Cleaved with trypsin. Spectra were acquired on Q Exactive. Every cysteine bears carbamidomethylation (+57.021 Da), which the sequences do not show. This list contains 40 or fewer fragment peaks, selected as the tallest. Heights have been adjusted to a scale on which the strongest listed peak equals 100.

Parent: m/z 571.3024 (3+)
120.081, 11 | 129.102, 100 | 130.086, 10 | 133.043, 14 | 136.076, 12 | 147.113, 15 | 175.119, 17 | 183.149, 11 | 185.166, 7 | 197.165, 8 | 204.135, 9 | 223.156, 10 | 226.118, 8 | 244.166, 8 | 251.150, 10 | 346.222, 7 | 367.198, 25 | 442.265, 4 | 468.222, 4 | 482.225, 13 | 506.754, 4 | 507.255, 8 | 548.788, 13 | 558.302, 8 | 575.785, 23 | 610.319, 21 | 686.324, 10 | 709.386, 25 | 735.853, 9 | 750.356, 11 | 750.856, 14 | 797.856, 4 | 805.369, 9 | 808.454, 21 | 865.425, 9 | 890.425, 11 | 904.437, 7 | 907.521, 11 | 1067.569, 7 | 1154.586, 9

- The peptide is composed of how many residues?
  Length: 15 residues.

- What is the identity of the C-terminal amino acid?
  Lysine (K).

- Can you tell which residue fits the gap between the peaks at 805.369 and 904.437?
  The observed gap, 99.068, agrees with the residue mass of valine (V), 99.068.

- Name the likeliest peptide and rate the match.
  1. KIVGCSCVVVKDYGK: 0.99

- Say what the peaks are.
  y1-18 129.102
y1-17 130.086
C(cam) immonium 133.043
Y immonium 136.076
y1 147.113
y2 204.135
y3 367.198
int. VVKD 442.265
y4 482.225
b5 558.302
y5 610.319
y12^2 686.324
y6 709.386
y13^2 735.853
b7 805.369
y7 808.454
b8 904.437
y8 907.521
y9 1067.569
y10 1154.586

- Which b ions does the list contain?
  b5, b7 and b8.

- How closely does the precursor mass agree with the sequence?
  The expected m/z is 571.3005, making the error +3.3 ppm.